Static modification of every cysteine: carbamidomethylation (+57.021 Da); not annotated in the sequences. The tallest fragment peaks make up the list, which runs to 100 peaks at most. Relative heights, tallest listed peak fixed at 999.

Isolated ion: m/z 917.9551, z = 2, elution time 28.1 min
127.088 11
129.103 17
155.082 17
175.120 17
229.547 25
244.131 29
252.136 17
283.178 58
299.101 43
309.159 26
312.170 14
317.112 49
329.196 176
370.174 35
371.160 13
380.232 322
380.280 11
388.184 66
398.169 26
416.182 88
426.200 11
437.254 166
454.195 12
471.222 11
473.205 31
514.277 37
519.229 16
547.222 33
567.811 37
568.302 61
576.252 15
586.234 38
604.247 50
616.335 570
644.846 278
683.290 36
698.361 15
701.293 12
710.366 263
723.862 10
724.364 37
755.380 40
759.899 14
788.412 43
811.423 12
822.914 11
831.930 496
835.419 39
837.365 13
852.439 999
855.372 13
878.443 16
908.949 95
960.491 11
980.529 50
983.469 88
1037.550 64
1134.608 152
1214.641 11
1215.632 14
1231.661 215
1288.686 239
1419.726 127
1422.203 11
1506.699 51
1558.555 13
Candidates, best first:
* GDSGVMGPPGKPGPSGQPGR - 0.99
Modified residues: none | Formula: C76H123N25O26S | Monoisotopic mass: 1833.8792 Da | Precursor error: +9.0 ppm | Protein: Acetylcholinesterase collagenic tail peptide (COLQ, Q9Y215) | Location: 243-262 | Taxon: Homo sapiens | Precursor neutral mass: 1833.896 Da | Residues whose order the peaks leave open: G1-D2, P14-S15, G16-Q17, P18-G19
Annotated peaks: 852.439: y9; 616.335: y13++; 831.930: y18++; 380.232: internal PPGK; 644.846: y14++; 710.366: y15++; 1288.686: y14; 1231.661: y13; 329.196: y3; 437.254: internal PGKPG; 1134.608: y12; 1419.726: y15; 908.949: precursor-H2O++; 983.469: b11; 416.182: b5; 388.184: a5; 1037.550: y11; 283.178: internal PGK; 1506.699: b17; 980.529: y10; 604.247: b7; 317.112: b4; 299.101: b4-H2O; 788.412: y17++; 755.380: y8; 835.419: y9-NH3; 586.234: b7-H2O; 514.277: y5; 567.811: y12++; 683.290: b8-H2O; 370.174: internal PSGQ; 547.222: b6; 244.131: internal SGV; 309.159: internal GPPG; 398.169: b5-H2O; 252.136: internal GPP; 155.082: internal GP; 175.120: y1; 519.229: a6; 576.252: a7; 698.361: y7; 759.899: y16++; 312.170: y3-NH3; 837.365: b10-H2O; 855.372: b10; 701.293: b8; 127.088: internal GP-CO; 1214.641: y13-NH3

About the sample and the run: organism=Homo sapiens. Proteins were cut into peptides with trypsin. Fragmentation mode: HCD.